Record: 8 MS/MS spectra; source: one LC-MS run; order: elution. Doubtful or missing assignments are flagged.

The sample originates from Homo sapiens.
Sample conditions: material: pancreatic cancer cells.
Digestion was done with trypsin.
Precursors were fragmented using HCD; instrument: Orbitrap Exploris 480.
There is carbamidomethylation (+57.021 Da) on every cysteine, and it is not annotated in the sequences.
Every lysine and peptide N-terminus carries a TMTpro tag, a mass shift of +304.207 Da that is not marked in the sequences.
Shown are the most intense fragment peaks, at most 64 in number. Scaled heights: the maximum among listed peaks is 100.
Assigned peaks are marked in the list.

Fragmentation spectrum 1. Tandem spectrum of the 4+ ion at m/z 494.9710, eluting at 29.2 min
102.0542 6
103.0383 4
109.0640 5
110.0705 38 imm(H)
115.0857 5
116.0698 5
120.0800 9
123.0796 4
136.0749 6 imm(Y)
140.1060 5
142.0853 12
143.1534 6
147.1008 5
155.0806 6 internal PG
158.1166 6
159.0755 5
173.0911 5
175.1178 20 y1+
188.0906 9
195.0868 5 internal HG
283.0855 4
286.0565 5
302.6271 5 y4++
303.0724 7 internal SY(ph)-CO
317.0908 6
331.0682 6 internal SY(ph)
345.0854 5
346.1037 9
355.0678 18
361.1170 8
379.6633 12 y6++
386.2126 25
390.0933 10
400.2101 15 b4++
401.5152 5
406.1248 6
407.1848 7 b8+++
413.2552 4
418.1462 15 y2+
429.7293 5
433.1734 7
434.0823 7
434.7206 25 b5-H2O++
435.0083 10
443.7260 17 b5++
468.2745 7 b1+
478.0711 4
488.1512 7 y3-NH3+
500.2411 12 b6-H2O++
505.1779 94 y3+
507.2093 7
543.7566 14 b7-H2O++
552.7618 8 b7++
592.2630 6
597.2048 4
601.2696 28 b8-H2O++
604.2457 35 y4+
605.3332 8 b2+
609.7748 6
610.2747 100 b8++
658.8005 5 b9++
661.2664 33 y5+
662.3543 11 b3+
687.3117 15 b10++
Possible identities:
1) YHGHSMSDPGVSY(ph)R (prob. 0.99)
Formula: C76[13C]7H123N22[15N]2O28PS
Backbone bonds with an ion: 12 of 13

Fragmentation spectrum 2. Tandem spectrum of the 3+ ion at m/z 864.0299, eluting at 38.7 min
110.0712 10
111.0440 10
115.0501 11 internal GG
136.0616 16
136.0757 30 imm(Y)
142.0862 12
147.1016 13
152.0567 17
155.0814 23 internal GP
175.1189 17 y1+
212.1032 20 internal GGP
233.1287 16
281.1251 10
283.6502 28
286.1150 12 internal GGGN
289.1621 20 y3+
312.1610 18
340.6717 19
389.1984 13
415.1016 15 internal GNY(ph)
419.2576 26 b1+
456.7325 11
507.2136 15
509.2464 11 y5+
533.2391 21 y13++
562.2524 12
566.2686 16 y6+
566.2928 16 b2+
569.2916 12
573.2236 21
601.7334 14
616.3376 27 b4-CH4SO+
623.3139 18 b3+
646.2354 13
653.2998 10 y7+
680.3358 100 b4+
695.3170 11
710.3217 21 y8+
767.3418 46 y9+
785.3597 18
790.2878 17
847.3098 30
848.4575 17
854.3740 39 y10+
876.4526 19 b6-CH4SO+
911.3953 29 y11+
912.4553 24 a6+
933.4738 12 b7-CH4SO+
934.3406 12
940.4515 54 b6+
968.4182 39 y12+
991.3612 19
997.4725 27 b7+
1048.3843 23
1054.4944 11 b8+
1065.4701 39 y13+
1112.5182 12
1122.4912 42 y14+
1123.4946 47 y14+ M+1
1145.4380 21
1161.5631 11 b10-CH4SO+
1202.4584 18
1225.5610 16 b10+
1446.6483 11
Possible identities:
1) NM(ox)GGPYGGGNY(ph)GPGGSGGSGGYGGR (prob. 0.98)
Formula: C98[13C]7H154N31[15N]2O40PS
Backbone bonds with an ion: 20 of 24
Protein's organism: Homo sapiens

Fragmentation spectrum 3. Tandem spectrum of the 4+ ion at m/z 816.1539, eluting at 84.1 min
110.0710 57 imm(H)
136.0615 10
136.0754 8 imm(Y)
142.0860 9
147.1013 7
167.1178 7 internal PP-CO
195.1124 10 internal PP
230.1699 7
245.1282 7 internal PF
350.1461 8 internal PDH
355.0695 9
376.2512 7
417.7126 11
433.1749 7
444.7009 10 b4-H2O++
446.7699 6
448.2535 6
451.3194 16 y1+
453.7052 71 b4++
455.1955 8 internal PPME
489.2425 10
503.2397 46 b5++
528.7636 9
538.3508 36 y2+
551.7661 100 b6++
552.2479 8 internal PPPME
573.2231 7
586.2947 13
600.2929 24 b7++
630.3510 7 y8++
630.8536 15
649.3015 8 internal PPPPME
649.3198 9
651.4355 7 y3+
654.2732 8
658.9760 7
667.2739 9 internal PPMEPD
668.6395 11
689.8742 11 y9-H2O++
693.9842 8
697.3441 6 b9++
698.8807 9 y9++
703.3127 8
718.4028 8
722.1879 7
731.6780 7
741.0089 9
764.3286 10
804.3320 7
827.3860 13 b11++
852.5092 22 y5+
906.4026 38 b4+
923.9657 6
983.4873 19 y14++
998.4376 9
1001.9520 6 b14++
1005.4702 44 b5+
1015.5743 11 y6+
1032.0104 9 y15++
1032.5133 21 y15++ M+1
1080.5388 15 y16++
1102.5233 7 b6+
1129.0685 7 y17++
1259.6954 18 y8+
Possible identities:
1) RSY(ph)DVPPPPMEPDHPFYSNISK (prob. 0.99)
Formula: C133[13C]14H220N31[15N]4O44PS
Backbone bonds with an ion: 14 of 21

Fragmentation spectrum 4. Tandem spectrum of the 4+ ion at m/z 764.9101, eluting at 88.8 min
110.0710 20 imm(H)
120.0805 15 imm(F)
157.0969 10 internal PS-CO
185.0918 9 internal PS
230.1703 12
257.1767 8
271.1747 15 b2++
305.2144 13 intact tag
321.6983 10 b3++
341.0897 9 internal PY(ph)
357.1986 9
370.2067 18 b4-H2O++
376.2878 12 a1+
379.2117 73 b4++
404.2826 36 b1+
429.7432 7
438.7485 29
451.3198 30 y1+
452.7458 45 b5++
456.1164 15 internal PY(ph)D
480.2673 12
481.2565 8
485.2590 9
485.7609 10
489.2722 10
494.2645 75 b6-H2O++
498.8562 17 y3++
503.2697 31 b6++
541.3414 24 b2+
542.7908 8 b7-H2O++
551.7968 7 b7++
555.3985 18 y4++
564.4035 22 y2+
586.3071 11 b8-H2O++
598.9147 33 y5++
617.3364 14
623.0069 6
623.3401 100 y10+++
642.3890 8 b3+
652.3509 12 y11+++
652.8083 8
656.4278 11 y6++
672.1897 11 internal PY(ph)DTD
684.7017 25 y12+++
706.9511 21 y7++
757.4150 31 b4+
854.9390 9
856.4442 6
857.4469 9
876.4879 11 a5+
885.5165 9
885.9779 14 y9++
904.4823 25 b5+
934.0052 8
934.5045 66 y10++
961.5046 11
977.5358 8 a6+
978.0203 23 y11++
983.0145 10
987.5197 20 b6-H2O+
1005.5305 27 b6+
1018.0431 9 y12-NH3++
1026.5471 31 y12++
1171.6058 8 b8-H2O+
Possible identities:
1) VHTDFTPSPY(ph)DTDSLKIK (prob. 0.50)
2) VHTDFTPSPY(ph)DTDSLKLK (prob. 0.50)

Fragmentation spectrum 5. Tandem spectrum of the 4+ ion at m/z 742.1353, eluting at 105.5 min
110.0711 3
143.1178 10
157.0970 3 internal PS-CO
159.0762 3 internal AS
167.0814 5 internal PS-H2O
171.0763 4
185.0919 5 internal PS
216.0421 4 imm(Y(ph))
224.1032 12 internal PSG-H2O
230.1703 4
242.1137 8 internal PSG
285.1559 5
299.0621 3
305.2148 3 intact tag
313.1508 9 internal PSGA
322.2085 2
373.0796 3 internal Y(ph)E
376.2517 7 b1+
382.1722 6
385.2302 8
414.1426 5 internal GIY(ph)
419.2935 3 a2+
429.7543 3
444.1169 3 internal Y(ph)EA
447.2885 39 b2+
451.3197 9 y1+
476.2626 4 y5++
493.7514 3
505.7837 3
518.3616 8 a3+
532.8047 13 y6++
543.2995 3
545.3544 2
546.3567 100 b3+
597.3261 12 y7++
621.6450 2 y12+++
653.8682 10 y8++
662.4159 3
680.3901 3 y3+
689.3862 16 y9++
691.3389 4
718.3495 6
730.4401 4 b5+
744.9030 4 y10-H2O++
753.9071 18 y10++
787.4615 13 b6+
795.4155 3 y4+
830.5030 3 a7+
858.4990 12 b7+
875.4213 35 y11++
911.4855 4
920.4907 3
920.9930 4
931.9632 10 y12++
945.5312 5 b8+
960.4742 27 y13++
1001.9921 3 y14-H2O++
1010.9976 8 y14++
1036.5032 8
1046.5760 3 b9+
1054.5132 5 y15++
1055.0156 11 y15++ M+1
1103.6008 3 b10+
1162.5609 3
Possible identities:
1) AAVPSGASTGIY(ph)EALELRDNDK (prob. 0.99)
Formula: C113[13C]14H208N29[15N]4O45P
Backbone bonds with an ion: 19 of 21
Protein's organism: Homo sapiens

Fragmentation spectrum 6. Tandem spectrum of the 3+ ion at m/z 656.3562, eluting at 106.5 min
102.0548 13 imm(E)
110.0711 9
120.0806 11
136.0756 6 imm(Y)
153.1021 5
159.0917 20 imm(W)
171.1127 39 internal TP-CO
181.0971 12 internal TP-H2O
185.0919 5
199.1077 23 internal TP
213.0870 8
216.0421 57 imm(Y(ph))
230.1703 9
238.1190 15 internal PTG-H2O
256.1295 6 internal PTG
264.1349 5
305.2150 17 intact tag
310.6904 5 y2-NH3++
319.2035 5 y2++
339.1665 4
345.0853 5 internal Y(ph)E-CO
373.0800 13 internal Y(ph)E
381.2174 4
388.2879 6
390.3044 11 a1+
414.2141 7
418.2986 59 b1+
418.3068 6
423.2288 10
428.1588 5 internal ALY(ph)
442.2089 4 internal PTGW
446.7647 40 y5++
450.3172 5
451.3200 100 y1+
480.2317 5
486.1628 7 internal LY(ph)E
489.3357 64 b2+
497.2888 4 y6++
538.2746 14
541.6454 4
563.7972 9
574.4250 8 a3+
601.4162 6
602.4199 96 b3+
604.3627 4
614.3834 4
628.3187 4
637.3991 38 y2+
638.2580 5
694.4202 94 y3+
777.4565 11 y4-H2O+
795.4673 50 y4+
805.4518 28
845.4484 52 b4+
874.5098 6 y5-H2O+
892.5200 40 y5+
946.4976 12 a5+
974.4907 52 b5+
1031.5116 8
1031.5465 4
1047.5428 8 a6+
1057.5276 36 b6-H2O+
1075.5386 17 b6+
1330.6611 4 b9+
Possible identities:
1) IALY(ph)ETPTGWK (prob. 0.99)
Formula: C77[13C]14H142N15[15N]4O26P
Backbone bonds with an ion: 10 of 10
Protein's organism: Homo sapiens

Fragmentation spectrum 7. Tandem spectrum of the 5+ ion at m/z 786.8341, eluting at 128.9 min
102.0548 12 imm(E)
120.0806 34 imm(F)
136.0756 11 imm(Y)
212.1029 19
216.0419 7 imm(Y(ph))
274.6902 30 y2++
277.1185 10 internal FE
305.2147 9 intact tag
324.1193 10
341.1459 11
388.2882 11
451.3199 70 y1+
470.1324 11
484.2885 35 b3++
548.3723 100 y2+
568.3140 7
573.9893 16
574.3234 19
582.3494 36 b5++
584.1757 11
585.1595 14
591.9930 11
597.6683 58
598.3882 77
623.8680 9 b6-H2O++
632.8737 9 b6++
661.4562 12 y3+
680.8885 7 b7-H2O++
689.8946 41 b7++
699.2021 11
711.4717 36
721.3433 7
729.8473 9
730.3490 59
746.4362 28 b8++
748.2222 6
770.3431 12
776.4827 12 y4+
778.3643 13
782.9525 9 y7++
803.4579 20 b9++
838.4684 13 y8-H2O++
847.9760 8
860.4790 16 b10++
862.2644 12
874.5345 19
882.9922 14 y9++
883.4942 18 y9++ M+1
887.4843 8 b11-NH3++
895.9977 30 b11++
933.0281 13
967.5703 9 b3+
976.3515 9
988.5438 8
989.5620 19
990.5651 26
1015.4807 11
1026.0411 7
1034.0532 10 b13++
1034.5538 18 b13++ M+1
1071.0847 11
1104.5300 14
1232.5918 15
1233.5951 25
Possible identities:
1) KDDPVTNLNNAFEVAEKY(ph)LDIPK (prob. 0.99)
Formula: C150[13C]28H286N33[15N]8O54P
Backbone bonds with an ion: 15 of 22
Protein's organism: Homo sapiens

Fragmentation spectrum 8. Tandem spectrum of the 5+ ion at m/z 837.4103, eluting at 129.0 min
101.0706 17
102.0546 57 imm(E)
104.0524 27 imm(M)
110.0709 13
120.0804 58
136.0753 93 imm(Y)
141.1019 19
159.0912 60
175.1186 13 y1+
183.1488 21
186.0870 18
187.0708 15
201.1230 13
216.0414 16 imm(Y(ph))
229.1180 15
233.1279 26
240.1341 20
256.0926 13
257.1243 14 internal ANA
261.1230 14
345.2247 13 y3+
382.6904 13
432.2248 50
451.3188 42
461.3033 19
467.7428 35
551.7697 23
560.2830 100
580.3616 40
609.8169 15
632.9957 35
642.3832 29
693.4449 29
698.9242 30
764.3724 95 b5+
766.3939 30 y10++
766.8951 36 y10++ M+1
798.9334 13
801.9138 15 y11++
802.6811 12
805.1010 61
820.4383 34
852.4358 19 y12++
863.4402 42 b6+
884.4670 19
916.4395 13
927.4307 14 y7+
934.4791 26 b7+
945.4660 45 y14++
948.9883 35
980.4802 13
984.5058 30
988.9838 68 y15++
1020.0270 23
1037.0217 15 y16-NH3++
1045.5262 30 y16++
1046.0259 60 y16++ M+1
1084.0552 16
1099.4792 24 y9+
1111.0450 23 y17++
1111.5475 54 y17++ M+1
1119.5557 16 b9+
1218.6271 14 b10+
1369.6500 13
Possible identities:
1) AEGSDVANAVLDGADCIMLSGETAKGDY(ph)PLEAVR (prob. 0.90)
Formula: C162[13C]14H287N42[15N]4O64PS2
Backbone bonds with an ion: 16 of 33
Protein's organism: Homo sapiens